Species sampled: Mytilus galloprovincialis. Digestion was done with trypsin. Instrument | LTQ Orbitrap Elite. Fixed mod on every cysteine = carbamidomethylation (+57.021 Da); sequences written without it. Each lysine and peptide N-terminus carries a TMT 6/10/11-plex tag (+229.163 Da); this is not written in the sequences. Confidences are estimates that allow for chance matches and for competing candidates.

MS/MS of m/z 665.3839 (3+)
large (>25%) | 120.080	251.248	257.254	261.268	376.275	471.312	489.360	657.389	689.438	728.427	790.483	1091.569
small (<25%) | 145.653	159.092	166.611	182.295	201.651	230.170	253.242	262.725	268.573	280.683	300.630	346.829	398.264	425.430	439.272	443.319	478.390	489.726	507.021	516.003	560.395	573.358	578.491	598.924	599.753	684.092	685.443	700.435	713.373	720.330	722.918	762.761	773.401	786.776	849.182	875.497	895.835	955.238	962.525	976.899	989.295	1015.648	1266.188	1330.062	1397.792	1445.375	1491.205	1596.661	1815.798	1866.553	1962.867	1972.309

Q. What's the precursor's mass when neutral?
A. Result 1993.130 Da; calc: (m/z − 1.00728) × 3.

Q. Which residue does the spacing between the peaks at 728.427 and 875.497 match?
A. It works out to 147.070, which fits phenylalanine (F) (residue mass 147.068).

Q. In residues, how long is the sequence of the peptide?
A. Its length is 14 residues.

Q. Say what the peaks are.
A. Imm-F 120.080, Imm-W 159.092, intact tag 230.170, y1 376.275, a3 443.319, b3 471.312, y2 489.360, y3 560.395, b4 657.389, y4 689.438, a5 700.435, b5 728.427, y5 790.483, b6 875.497, b7 962.525, b8 1091.569

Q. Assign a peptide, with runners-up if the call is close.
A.
1. AGLWAFSEITEAIK: almost certain, 99%